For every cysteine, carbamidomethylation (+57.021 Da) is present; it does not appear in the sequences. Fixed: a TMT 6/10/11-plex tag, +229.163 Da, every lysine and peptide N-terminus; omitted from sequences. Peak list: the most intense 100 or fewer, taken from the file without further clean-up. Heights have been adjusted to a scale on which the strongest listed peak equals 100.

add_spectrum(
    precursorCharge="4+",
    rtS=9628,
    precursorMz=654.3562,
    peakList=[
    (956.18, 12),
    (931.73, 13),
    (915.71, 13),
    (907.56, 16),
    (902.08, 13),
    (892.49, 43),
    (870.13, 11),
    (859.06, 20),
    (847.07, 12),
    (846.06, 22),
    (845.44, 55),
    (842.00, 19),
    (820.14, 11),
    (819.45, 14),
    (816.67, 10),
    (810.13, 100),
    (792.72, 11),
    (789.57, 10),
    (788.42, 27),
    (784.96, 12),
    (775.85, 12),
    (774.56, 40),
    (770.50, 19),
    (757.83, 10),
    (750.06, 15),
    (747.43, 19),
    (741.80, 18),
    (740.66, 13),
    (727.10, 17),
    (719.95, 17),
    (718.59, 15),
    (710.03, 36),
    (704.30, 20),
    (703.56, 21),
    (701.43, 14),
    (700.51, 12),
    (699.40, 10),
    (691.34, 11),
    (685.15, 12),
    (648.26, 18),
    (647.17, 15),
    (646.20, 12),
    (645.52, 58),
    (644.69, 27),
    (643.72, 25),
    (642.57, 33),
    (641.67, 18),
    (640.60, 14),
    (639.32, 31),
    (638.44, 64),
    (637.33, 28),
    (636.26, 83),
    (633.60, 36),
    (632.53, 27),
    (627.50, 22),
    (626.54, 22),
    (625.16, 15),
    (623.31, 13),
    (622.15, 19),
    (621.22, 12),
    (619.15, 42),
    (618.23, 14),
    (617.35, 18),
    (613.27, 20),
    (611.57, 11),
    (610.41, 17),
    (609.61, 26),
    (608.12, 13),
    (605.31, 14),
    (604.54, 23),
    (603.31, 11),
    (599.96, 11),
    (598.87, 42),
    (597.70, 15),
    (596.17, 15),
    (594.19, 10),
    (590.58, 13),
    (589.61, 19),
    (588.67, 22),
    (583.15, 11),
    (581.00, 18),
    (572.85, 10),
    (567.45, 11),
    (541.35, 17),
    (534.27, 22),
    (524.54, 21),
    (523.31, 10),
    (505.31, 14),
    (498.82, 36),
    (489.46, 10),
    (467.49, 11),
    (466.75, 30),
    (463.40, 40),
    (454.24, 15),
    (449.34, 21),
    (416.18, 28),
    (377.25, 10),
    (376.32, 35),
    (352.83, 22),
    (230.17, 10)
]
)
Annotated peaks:
y1+	376.32
y3+	603.31
y5+	819.45
y10++	710.03
y11++	774.56
y12++	810.13
y13++	845.44
b5+	701.43
b6+	788.42
b7++	463.40
b8++	498.82
b10++	598.87
b12++	719.95
b14++	842.00
b16++	956.18
y1+ iso1	377.25
b6+ iso1	789.57
Peptide candidates:
1) LASLSSHAAELEEDLDTARK 0.99
Mass error: -2.2 ppm | Share of listed intensity explained: 24%

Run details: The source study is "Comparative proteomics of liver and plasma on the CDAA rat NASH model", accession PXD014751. organism=Rattus norvegicus. Experimental condition: strain: Han Wistar (RjHan:WI); time: 12 weeks on diet; diet: CDAA and CSAA animals mixed in one TMT plex. Digested with trypsin. MS instrument: Orbitrap Fusion Lumos | fragmentation: CID. Fragments were measured at unit resolution, so match them within 0.5 m/z.